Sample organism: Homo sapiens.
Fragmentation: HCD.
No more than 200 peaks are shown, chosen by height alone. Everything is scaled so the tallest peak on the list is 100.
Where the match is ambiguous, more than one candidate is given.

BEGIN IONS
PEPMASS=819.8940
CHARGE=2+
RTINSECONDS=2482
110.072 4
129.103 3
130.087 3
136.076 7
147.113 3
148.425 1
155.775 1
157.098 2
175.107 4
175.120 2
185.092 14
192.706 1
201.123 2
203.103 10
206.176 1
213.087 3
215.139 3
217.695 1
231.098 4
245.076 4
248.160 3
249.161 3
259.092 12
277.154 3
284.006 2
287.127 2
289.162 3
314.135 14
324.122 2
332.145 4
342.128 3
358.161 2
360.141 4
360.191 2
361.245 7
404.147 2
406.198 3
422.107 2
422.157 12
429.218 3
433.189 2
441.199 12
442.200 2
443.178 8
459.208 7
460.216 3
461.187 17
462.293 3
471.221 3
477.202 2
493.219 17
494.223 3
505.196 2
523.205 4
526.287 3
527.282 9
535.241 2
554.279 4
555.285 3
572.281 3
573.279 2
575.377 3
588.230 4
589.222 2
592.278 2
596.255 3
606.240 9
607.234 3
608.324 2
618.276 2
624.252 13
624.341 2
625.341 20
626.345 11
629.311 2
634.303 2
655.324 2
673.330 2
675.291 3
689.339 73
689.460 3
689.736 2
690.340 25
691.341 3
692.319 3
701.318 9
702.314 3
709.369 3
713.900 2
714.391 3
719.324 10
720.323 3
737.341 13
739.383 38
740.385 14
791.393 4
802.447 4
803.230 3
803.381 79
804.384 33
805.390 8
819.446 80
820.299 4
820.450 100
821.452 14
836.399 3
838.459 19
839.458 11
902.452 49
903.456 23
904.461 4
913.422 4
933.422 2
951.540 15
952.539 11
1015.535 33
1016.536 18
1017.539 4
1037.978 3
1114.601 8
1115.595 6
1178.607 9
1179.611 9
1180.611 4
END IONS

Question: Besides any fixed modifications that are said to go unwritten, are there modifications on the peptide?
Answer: Yes. To report: oxidation on M12.

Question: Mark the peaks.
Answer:
m/z 175.120: y_1
m/z 289.162: y_2
m/z 493.219: y_4
m/z 689.339: y_6
m/z 803.381: y_7
m/z 902.452: y_8
m/z 1015.535: y_9
m/z 1178.607: y_10
m/z 203.103: b_2
m/z 332.145: b_3
m/z 461.187: b_4
m/z 624.252: b_5
m/z 737.341: b_6
m/z 836.399: b_7
m/z 429.218: y_4-CH4SO
m/z 625.341: y_6-CH4SO
m/z 739.383: y_7-CH4SO
m/z 838.459: y_8-CH4SO
m/z 951.540: y_9-CH4SO
m/z 1114.601: y_10-CH4SO
m/z 185.092: b_2-H2O
m/z 314.135: b_3-H2O
m/z 443.178: b_4-H2O
m/z 606.240: b_5-H2O
m/z 719.324: b_6-H2O
m/z 933.422: b_8-NH3
m/z 175.107: a_2
m/z 433.189: a_4
m/z 596.255: a_5
m/z 129.103: internal-VG-CO
m/z 157.098: internal-VG
m/z 213.087: internal-TE-H2O
m/z 231.098: internal-TE
m/z 249.161: internal-YL-CO
m/z 259.092: internal-EE
m/z 277.154: internal-YL
m/z 342.128: internal-TEE-H2O
m/z 360.141: internal-TEE
m/z 404.147: internal-EEY-H2O
m/z 406.198: internal-EYL
m/z 422.157: internal-EEY
m/z 523.205: internal-TEEY
m/z 535.241: internal-EEYL
m/z 136.076: immonium Y
m/z 494.223: y_4 iso1
m/z 626.345: y_6-CH4SO iso1
m/z 690.340: y_6 iso1
m/z 691.341: y_6 iso2
m/z 720.323: b_6-H2O iso1
m/z 740.385: y_7-CH4SO iso1
m/z 804.384: y_7 iso1
m/z 805.390: y_7 iso2
m/z 839.458: y_8-CH4SO iso1
m/z 903.456: y_8 iso1
m/z 904.461: y_8 iso2
m/z 952.539: y_9-CH4SO iso1
m/z 1016.536: y_9 iso1
m/z 1017.539: y_9 iso2
m/z 1115.595: y_10-CH4SO iso1
m/z 1179.611: y_10 iso1
m/z 1180.611: y_10 iso2

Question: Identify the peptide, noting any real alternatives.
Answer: TTEEYLVNPVGM(+15.99)NR
Conf.: 99%

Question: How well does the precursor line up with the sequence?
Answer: m/z calculated: 819.8932. Resulting error: +0.9 ppm.

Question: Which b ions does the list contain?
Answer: b2, b3, b4, b5, b6 and b7.

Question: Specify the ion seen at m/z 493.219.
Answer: The annotation at m/z 493.219 is y_4, which stands for the last 4 residues (GMNR), charge 1+.

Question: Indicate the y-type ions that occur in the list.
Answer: y1, y2, y4, y6, y7, y8, y9 and y10.